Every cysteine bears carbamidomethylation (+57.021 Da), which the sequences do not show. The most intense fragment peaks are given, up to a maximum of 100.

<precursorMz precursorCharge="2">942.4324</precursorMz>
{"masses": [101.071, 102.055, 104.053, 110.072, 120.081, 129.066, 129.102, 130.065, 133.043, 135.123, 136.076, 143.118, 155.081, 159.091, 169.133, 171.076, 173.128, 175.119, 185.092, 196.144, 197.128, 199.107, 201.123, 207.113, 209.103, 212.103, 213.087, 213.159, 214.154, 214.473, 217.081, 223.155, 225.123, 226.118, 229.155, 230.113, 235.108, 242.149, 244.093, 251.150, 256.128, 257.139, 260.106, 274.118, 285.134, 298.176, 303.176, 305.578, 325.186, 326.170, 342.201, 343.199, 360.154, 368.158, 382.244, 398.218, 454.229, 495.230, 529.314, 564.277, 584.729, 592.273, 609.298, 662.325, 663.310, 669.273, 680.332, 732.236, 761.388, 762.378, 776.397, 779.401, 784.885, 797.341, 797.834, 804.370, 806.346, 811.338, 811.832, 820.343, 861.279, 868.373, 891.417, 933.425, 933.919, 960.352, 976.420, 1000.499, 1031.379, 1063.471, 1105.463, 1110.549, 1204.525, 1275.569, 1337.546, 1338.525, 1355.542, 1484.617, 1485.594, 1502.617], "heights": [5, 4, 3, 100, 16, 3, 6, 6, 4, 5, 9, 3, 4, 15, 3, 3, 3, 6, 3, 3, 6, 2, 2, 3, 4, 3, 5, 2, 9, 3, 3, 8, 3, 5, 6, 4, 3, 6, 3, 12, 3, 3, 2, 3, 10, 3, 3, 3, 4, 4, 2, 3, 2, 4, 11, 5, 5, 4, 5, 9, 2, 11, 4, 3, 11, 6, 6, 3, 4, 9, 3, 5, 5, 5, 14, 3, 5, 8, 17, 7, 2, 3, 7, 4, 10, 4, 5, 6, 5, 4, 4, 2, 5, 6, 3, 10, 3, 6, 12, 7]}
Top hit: QLTEHAVEGDCDFHIL, 99%
Modified residues: only the fixed ones; Precursor mass error: -0.9 ppm; Share of listed intensity explained: 66%; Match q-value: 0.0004; Protein: Alpha-2-HS-glycoprotein (Ahsg, P29699); Protein positions: 104-119; Protein's organism: Mus musculus; Neutral mass: 1882.850 Da; Termini: one end was not made by the enzyme; Residues the ladder does not order: Q1-L2, E4-H5, G9-D10, C11-D12
Peak annotations: 101.071 -> a1+ | 102.055 -> immonium E | 110.072 -> immonium H | 120.081 -> immonium F | 133.043 -> immonium C(cam) | 209.103 -> internal HA | 214.154 -> a2+ | 223.155 -> internal HI-CO | 225.123 -> b2-NH3+ | 242.149 -> b2+ | 251.150 -> internal HI | 257.139 -> internal FH-CO | 285.134 -> internal FH | 325.186 -> b3-H2O+ | 326.170 -> b3-NH3+ | 343.199 -> b3+ | 368.158 -> internal TEH | 382.244 -> y3+ | 398.218 -> internal FHI | 454.229 -> b4-H2O+ | 529.314 -> y4+ | 592.273 -> b5-NH3+ | 609.298 -> b5+ | 662.325 -> b6-H2O+ | 663.310 -> b6-NH3+ | 669.273 -> b12-H2O++ | 680.332 -> b6+ | 761.388 -> b7-H2O+ | 762.378 -> b7-NH3+ | 779.401 -> b7+ | 804.370 -> y6+ | 811.338 -> b14-H2O++ | 811.832 -> b14-NH3++ | 820.343 -> b14++ | 868.373 -> b15-NH3++ | 891.417 -> b8-NH3+ | 933.425 -> p-H2O++ | 933.919 -> p-NH3++ | 976.420 -> y8+ | 1063.471 -> b10-NH3+ | 1105.463 -> y9+ | 1204.525 -> y10+ | 1275.569 -> y11+ | 1337.546 -> b12-H2O+ | 1338.525 -> b12-NH3+ | 1355.542 -> b12+ | 1484.617 -> b13-H2O+ | 1485.594 -> b13-NH3+ | 1502.617 -> b13+

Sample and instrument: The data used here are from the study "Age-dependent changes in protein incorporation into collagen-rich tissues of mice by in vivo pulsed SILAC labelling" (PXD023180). This sample is of Mus musculus origin. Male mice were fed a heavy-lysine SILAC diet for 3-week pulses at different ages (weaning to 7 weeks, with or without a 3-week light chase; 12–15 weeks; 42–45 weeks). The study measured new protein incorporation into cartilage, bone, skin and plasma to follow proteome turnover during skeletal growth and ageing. Conditions of this sample: treatment: pulsed SILAC heavy lysine diet. Enzymatic digestion was performed using trypsin. Spectra were acquired by HCD fragmentation.